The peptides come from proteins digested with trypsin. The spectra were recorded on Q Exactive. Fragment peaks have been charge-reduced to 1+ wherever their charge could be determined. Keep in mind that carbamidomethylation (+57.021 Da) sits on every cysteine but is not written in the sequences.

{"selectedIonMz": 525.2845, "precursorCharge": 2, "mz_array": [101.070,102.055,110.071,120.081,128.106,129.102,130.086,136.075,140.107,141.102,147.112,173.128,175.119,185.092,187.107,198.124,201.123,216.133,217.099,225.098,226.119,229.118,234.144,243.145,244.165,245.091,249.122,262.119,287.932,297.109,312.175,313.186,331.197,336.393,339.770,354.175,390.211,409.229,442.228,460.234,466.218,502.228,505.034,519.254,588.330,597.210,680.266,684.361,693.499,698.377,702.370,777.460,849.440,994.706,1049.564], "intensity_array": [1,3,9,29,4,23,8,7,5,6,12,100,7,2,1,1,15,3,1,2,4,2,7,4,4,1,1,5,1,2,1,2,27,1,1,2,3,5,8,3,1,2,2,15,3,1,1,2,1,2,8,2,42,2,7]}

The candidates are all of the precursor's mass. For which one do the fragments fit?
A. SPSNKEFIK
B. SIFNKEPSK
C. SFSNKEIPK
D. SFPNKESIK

Answer: B (SIFNKEPSK).

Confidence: 99%
Labelled peaks: [(173.13, "a2"), (849.44, "y7"), (120.08, "Imm-F"), (331.20, "y3"), (129.10, "y1-H2O"), (519.25, "FNKE internal"), (201.12, "b2"), (147.11, "y1"), (130.09, "y1-NH3"), (442.23, "y4-H2O"), (702.37, "y6"), (234.14, "y2"), (262.12, "FN internal"), (243.15, "NK internal"), (102.06, "Imm-E"), (460.23, "y4"), (390.21, "FNK internal"), (588.33, "y5"), (216.13, "y2-H2O"), (313.19, "y3-H2O"), (185.09, "PS internal"), (684.36, "y6-H2O")]